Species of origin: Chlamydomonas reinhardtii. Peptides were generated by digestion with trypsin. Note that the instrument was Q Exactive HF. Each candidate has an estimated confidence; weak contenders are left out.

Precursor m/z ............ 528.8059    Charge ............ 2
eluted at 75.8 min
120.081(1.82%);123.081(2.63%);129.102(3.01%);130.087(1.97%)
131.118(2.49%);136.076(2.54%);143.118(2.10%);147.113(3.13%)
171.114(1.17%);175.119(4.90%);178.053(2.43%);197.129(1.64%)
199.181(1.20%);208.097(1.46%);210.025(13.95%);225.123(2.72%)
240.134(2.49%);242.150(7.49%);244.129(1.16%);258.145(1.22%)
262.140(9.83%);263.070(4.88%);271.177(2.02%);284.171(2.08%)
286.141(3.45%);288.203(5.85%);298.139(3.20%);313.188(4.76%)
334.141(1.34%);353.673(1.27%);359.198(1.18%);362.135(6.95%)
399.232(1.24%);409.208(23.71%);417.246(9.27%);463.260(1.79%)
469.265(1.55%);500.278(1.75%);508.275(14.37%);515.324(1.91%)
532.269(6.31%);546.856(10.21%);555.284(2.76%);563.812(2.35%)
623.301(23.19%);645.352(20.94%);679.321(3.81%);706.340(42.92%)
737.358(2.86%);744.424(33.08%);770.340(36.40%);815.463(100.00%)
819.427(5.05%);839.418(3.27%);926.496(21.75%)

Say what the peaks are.
mz,ion
175.119,y1 +R
288.203,y2 +L
417.246,y3 +E
532.269,y4 +D
645.352,y5 +I
744.424,y6 +V
815.463,y7 +A
242.150,b2 +LQ
313.188,b3 +A
271.177,y2-NH3
399.232,y3-H2O
926.496,y8-NH3
463.260,y8-H2O 2+
225.123,b2-NH3
143.118,internal AV-CO
171.114,internal AV

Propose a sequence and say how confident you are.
{"LQAVIDELR": "99%"}
Likely also present: DGIM(ox)DVFDK (2+), giving y1 147.113, y2 262.140, b3 286.141, y3 409.208, y4 508.275, y5 623.301, y6 770.340